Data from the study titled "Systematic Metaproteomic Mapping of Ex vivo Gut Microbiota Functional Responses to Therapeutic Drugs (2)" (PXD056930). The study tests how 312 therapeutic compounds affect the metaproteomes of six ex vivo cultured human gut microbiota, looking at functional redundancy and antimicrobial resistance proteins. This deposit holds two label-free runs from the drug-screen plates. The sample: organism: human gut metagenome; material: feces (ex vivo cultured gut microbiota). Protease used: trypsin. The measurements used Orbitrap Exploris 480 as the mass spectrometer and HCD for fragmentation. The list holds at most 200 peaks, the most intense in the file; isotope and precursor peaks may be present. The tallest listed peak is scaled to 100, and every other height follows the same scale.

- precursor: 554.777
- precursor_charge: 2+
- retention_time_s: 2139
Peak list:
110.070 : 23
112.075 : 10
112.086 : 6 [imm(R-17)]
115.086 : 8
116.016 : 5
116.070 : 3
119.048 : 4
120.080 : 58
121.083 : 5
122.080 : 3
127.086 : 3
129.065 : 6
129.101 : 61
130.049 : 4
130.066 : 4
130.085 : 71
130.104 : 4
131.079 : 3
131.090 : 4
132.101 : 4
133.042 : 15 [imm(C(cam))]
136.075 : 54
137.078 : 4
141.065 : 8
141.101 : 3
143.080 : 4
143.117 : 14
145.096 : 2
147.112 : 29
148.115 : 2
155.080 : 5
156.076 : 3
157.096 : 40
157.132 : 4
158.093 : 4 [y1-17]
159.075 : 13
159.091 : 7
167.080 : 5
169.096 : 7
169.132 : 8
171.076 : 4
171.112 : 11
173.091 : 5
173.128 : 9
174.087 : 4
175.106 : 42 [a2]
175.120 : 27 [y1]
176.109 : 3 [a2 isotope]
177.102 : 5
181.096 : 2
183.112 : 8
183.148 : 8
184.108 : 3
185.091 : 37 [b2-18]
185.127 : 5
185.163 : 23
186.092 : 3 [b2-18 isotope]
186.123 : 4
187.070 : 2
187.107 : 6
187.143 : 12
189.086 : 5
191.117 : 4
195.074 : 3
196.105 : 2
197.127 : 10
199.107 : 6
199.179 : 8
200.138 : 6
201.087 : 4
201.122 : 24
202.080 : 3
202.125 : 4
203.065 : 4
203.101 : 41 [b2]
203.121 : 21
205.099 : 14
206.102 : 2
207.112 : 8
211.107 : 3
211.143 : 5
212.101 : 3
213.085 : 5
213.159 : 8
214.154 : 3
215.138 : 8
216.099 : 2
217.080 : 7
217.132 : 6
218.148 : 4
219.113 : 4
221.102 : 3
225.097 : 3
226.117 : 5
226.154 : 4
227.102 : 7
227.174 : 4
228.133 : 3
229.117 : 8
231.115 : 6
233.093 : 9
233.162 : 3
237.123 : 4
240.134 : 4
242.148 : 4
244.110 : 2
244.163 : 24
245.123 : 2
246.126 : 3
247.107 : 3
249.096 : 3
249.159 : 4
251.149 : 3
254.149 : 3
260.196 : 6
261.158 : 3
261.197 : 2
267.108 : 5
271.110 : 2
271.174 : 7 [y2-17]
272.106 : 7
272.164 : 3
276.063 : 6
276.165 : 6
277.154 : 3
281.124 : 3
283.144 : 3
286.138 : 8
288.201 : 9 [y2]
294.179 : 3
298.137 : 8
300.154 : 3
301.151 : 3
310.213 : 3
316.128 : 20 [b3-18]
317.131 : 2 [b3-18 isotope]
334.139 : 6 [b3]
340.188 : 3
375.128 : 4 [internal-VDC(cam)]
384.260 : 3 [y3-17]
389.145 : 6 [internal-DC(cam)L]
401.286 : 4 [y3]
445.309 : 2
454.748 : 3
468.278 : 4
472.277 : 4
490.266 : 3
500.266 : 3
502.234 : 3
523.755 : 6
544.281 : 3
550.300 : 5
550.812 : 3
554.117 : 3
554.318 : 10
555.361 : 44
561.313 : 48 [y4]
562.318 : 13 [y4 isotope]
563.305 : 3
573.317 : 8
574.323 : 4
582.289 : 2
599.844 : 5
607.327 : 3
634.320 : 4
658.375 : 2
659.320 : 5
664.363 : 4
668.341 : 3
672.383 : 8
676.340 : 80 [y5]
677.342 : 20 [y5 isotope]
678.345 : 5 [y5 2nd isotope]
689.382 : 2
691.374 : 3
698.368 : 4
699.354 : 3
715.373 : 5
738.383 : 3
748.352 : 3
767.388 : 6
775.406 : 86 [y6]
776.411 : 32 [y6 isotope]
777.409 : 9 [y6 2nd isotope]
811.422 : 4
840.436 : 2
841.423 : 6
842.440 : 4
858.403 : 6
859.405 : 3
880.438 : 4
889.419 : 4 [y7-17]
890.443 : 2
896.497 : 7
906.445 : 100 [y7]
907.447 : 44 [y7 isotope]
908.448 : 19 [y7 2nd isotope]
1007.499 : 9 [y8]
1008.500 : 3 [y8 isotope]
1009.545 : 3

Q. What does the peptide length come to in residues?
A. Residue count: 9.

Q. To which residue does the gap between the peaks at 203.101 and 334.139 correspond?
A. The spacing comes out at 131.038. That corresponds to methionine (M), residue mass 131.040.

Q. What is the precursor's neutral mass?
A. 1107.539 Da [(m/z − 1.00728) × 2].

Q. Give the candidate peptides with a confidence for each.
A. TTMVDC(cam)LLR
Match confidence: high, 99%

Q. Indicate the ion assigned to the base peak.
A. m/z: 906.445 | Ion: y7 | Description: the last 7 residues (MVDCLLR), charge 1+